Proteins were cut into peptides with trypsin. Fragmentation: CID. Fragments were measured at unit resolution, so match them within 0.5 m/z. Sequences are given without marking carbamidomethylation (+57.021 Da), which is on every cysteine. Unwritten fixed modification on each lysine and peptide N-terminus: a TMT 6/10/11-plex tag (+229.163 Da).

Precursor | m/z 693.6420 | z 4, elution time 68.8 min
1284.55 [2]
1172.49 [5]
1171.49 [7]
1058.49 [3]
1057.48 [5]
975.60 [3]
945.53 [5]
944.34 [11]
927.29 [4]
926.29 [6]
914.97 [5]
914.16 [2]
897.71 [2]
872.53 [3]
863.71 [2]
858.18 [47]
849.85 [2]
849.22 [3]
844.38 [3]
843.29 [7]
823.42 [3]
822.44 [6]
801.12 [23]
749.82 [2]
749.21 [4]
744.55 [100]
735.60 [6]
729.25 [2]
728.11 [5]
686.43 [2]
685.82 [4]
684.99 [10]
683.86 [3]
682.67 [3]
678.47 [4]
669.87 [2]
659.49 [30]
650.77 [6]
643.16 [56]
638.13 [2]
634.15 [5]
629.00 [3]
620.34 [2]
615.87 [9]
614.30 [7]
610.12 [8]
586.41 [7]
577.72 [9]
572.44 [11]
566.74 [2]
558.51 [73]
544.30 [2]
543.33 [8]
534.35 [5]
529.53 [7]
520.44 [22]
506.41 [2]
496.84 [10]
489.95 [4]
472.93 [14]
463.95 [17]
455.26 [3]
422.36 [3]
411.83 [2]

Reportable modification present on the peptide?
No modification to report.

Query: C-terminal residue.
Residue: lysine (K).

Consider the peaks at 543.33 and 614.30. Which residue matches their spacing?
The step is 70.97; alanine (A) has residue mass 71.04 and matches it.

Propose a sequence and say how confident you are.
SLLANDTLNIVASDHRPFTTK
Reliability: 99%

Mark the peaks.
y11^2 = 744.55, y7^2 = 558.51, b10^2 = 643.16, y13^2 = 858.18, y9^2 = 659.49, y12^2 = 801.12, y10^3 or b7-H2O^2 = 463.95, b7^2 = 472.93, y13^3 = 572.44, b7 = 944.34, y11^3 = 496.84, y8^2 = 615.87, b3 = 543.33, b4 = 614.30, b6 = 843.29, y5 = 822.44, b8 = 1057.48, b7 13C = 945.53, b6 13C = 844.38, b8 13C = 1058.49, y5 13C = 823.42, b16^2 = 975.60, b3 13C = 544.30, b10 = 1284.55